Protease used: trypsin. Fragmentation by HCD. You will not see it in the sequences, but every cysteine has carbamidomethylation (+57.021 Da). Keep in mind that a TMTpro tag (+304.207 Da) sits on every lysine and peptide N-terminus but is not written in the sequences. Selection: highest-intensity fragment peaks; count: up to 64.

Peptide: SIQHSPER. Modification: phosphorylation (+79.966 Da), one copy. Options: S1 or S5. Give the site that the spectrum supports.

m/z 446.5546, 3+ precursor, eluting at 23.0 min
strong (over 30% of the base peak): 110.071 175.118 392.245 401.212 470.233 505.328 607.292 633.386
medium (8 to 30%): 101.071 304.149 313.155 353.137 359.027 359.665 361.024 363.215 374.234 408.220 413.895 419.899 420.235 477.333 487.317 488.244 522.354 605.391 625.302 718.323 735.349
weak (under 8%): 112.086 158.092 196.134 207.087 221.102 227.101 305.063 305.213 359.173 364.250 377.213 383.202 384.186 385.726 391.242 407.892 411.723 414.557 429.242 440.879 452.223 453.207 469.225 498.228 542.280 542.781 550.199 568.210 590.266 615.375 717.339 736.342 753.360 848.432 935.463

Modification site S5, peptide SIQHS(+79.97)PER. Compatible with b1+ at 392.245, b2+ at 505.328 and b3+ at 633.386: S5. Not compatible: S1.

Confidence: almost certain
Fragment ions: 392.25 is b1+, 401.21 is y3+, 505.33 is b2+, 607.29 is y5-H3PO4+, 633.39 is b3+, 110.07 is Imm-H, 470.23 is y4-H3PO4+, 175.12 is y1+, 413.90 is prec-H3PO4+++, 477.33 is a2+, 420.24 is b5-H3PO4++, 101.07 is Imm-Q, 304.15 is y5-H3PO4++, 353.14 is y5++, 487.32 is b2-H2O+, 735.35 is y6-H3PO4+, 605.39 is a3+, 385.73 is b4++, 305.21 is whole tag, 364.25 is a1+, 848.43 is y7-H3PO4+, 383.20 is y3-H2O+, 384.19 is y3-NH3+, 568.21 is y4+, 440.88 is prec-NH3+++, 112.09 is Imm-R-NH3, 550.20 is y4-H2O+, 469.23 is b5++, 158.09 is y1-NH3+, 377.21 is b4-NH3++, 615.38 is b3-H2O+, 305.06 is internal HS(+79.97), 227.10 is internal PE